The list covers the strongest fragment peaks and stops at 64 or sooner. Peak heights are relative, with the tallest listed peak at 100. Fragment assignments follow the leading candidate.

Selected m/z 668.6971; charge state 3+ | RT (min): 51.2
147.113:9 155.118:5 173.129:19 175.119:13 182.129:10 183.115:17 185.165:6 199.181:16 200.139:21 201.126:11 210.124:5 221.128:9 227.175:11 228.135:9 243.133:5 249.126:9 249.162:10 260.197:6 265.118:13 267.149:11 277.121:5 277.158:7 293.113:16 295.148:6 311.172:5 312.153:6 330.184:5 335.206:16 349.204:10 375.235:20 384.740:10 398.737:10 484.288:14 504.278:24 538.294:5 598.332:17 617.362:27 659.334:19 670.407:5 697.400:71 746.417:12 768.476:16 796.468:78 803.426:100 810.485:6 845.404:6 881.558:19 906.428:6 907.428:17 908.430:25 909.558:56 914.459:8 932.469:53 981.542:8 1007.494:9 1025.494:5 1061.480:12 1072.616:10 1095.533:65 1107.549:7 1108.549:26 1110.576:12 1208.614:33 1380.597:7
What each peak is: int. SL-CO 173.129, y1 175.119, int. SL-H2O 183.115, a2 185.165, int. SL 201.126, int. EL 243.133, int. IY-CO 249.162, int. YE-CO 265.118, int. IY 277.158, int. YE 293.113, b6 2+ 349.204, y3 375.235, b7 2+ 398.737, b4 484.288, y4 504.278, b5 598.332, y5 617.362, b6 697.400, a7 768.476, b7 796.468, y7 803.426, a8 881.558, b8 909.558, y8-H2O 914.459, y8 932.469, b9 1072.616, y9 1095.533, y10 1208.614
Leading candidate: VLRDNVVIYEGELESLR - near certain
Theoretical neutral mass: 2003.0688 Da
Share of listed intensity explained: 67%
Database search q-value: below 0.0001
Organism: Photorhabdus laumondii
Neutral mass: 2003.069 Da

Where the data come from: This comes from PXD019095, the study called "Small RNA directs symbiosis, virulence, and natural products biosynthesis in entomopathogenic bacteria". The sample was prepared from Photorhabdus laumondii. Cell pellets lysed in deoxycholate buffer, reduced with TCEP, alkylated with chloroacetamide, trypsin digested, desalted on C18 spin columns; nanoLC C18 30 min gradient on Q Exactive Plus, label-free quantification. Proteolysis was carried out with trypsin.